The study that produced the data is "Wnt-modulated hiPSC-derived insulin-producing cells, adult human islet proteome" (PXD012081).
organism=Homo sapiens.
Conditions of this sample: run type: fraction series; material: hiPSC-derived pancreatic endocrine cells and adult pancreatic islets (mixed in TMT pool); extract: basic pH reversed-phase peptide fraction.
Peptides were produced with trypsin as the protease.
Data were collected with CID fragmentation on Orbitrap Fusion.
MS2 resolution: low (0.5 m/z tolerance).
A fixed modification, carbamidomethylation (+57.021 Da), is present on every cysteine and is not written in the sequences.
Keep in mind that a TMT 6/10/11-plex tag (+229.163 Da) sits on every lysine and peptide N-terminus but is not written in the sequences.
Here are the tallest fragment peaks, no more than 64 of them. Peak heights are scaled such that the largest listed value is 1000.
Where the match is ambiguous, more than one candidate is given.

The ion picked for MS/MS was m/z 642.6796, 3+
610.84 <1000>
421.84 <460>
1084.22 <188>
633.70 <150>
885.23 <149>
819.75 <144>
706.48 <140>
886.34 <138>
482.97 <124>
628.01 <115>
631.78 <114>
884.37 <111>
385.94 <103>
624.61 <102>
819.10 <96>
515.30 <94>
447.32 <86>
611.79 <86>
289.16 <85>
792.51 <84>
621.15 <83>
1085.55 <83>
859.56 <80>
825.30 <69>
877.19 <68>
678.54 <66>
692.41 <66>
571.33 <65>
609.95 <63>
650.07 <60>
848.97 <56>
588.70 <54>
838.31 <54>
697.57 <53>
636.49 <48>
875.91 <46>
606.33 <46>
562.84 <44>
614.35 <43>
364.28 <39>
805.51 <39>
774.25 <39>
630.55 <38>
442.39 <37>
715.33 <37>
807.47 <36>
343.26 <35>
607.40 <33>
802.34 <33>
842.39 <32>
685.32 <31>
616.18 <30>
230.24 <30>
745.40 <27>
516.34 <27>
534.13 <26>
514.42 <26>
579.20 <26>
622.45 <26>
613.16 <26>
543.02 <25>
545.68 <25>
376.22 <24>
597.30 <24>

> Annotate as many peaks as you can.
y3 +GGR = 289.16, y5 +PE = 515.30, y7 +SL = 715.33, y8 +S = 802.34, y9 +G = 859.56, y11^2 +PQ = 543.02, y13^2 +RD = 678.54, y15^2 +VE = 792.51, b1 +L = 343.26, b2 +V = 442.39, b3 +E = 571.33, b5^2 +RD = 421.84, b8^2 +PQG = 562.84, b9^2 +S = 606.33, b10^2 +S = 650.07, b11^2 +L = 706.48, b13^2 +PE = 819.75, y5 13C = 516.34

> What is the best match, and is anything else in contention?
LVERDPQGSSLPEGGR
Posterior probability: 99%
Alternatives: none

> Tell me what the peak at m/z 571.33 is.
m/z 571.33 represents b3, namely the first 3 residues (LVE), charge 1+.